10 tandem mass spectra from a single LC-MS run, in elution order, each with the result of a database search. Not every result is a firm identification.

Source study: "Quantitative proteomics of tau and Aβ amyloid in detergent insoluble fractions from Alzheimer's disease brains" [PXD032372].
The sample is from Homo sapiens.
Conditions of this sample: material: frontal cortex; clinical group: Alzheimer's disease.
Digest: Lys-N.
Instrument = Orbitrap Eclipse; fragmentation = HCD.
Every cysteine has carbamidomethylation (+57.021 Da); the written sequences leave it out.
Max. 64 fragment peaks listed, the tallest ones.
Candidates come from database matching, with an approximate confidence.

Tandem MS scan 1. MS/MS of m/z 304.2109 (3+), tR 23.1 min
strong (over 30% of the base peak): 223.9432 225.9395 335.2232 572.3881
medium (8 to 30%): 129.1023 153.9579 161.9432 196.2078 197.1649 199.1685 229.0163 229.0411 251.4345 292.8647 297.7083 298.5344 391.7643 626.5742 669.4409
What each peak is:
y5 572.3881
y6 +P 669.4409
y6++ 335.2232
y7++ +L 391.7643
precursor-NH3+++ 298.5344
Match: KLPIRVKG
Estimated probability: 0.90
Other candidates: none
Formula: C42H79N13O9
Mass error: -1.6 ppm
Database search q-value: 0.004

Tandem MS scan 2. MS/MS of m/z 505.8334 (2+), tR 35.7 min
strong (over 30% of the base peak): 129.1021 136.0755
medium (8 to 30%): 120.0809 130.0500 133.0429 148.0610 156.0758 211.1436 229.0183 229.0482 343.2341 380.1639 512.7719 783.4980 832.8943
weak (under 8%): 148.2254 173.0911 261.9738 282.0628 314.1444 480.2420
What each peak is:
y3 +PVK 343.2341
y7 783.4980
y1-H2O 129.1021
b2-NH3 211.1436
Match: KVLVVEPVK
Estimated probability: 0.90
Other candidates: none
Formula: C48H87N11O12
Mass error: -1.3 ppm
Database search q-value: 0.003

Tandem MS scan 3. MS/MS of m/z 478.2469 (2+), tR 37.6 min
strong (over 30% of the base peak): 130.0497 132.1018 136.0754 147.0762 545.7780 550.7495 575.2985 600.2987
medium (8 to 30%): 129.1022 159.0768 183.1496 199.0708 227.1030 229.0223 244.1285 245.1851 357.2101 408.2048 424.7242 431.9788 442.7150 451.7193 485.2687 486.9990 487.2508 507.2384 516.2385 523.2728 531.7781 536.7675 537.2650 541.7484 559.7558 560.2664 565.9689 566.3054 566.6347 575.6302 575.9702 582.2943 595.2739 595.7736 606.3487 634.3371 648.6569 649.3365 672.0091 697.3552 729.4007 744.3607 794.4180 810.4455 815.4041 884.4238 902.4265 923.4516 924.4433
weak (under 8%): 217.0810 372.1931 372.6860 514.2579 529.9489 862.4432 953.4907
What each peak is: nothing assigned
Match: no confident match

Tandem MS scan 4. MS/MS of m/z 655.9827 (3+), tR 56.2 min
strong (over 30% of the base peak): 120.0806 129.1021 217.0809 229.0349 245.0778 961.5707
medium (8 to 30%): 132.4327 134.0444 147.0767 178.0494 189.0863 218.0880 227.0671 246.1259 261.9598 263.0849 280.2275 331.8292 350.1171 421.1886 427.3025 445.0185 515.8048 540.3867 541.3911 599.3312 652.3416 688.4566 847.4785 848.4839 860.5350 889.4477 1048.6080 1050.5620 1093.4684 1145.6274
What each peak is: nothing assigned
Match: unknown

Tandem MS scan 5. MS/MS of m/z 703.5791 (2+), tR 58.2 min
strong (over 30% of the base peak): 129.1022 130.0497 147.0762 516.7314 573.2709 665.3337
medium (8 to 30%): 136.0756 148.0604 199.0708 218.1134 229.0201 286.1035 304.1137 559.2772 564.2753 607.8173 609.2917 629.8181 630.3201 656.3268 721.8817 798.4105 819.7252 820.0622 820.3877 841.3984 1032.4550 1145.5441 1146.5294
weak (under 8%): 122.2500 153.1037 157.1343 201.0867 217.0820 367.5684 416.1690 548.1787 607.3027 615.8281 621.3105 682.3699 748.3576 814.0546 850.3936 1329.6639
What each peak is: nothing assigned
Match: unknown

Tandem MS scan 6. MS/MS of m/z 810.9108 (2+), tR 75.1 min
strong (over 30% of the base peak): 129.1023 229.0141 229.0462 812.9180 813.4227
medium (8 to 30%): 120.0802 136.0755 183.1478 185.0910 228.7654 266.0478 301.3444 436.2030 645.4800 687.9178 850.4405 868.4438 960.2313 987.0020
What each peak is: nothing assigned
Match: not identified

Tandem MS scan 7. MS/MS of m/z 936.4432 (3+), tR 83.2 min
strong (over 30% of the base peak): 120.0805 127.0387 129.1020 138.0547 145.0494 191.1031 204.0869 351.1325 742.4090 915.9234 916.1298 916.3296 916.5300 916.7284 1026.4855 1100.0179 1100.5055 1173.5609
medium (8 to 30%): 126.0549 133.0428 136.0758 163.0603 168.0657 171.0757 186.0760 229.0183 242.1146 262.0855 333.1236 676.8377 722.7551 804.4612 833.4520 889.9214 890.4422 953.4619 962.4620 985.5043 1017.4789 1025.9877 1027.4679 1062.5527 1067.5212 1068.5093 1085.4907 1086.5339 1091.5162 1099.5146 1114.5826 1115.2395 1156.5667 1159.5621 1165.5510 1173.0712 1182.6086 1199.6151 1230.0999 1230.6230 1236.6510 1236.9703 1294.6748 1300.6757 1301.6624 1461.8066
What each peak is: nothing assigned
Match: none found

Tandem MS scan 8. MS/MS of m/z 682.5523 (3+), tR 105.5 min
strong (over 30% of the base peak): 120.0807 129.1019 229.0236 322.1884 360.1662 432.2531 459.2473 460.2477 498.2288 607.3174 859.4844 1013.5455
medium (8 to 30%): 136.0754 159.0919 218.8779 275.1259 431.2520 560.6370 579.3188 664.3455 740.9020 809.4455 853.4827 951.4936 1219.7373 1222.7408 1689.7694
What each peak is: nothing assigned
Match: no peptide assigned

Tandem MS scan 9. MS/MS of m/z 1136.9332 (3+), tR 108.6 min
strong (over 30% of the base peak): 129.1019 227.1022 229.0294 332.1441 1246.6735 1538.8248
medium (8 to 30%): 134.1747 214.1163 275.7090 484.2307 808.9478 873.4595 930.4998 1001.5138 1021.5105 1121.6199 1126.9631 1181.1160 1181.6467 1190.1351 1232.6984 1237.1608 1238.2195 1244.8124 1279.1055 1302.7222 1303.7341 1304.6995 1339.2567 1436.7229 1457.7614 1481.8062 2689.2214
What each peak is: nothing assigned
Match: none found

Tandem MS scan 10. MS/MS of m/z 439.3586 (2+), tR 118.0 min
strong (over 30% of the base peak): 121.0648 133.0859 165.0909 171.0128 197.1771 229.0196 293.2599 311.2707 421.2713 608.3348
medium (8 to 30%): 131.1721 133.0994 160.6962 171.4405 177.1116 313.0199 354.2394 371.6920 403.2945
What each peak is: nothing assigned
Match: no reliable match